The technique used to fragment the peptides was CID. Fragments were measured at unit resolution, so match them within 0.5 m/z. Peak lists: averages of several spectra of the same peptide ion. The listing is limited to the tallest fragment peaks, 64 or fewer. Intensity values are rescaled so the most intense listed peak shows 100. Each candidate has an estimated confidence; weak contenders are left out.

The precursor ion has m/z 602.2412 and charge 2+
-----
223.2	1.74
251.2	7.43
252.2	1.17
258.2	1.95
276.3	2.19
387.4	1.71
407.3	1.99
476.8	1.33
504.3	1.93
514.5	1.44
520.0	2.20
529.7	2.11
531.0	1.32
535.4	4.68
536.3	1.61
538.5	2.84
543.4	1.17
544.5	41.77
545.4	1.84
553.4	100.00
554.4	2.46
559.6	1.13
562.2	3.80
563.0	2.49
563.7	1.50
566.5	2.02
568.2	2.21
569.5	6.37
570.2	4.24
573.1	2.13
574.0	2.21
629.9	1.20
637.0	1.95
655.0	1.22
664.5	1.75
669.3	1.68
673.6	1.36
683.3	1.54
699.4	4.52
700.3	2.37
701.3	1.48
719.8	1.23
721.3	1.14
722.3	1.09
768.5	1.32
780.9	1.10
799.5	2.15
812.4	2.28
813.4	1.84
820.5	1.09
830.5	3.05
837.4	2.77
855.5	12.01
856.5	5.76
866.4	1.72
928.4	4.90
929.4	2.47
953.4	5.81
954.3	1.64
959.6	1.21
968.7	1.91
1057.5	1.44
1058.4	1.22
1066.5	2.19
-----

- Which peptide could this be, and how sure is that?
  HLSS(ph)YMEEK
ID confidence: 85%
Other candidates: HLS(ph)SYMEEK 10%
These differ only in where the modification sits.

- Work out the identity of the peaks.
  - 251.2: b2+
- 276.3: y2+
- 407.3: b4-H3PO4+
- 553.4: precursor-H3PO4++
- 699.4: y5+
- 700.3: y5+ isotope
- 830.5: b7-H3PO4+
- 855.5: y7-H3PO4+
- 856.5: y7-H3PO4+ isotope
- 928.4: b7+
- 929.4: b7+ isotope
- 953.4: y7+
- 954.3: y7+ isotope
- 959.6: b8-H3PO4+
- 1066.5: y8+